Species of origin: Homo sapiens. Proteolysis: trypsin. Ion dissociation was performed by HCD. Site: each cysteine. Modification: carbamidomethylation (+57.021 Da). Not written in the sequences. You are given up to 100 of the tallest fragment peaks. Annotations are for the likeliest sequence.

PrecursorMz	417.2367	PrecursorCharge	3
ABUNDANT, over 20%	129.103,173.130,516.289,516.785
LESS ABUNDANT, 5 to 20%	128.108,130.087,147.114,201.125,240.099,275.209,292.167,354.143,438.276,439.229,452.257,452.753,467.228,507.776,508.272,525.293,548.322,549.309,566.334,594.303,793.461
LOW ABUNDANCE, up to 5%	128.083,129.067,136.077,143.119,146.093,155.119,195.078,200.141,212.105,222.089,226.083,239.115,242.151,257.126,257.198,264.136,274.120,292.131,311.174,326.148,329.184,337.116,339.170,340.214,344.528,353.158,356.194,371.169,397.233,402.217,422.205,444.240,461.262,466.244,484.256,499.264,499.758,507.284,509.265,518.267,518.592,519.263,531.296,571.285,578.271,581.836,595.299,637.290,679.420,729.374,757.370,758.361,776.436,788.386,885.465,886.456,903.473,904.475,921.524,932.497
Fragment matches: y_1-H2O at 129.10 | y_1-NH3 at 130.09 | imm. Y at 136.08 | y_1 at 147.11 | a_2 at 173.13 | b_2 at 201.13 | int. IQ at 242.15 | int. QQ at 257.13 | y_2-H2O at 257.20 | int. QY-CO at 264.14 | y_2 at 275.21 | int. QY at 292.13 | int. YK at 292.17 | b_3-H2O at 311.17 | b_3 at 329.18 | y_5(2+) at 340.21 | int. QNI at 356.19 | int. QQN at 371.17 | y_6(2+) at 397.23 | y_3 at 438.28 | b_4-H2O at 439.23 | y_7-NH3(2+) at 452.75 | y_7(2+) at 461.26 | int. IQQN at 484.26 | y_8-NH3(2+) at 516.79 | int. NIQY at 519.26 | y_8(2+) at 525.29 | y_4-H2O at 548.32 | y_4-NH3 at 549.31 | y_4 at 566.33 | b_5 at 571.29 | y_9(2+) at 581.84 | y_5 at 679.42 | y_6-NH3 at 776.44 | y_6 at 793.46 | y_7 at 921.52
Peptide candidates:
1. SIQQNIQYKK (99%)
Modified residues: none | Formula: C55H92N16O17 | Monoisotopic mass: 1248.6826 Da | Error: +4.5 ppm | Share of listed intensity explained: 66% | Backbone bonds with an ion: 9 of 9 | Source protein: Nuclear receptor subfamily 1 group D member 2 (NR1D2, Q14995) | Taxon: Homo sapiens | Residues whose order the peaks leave open: none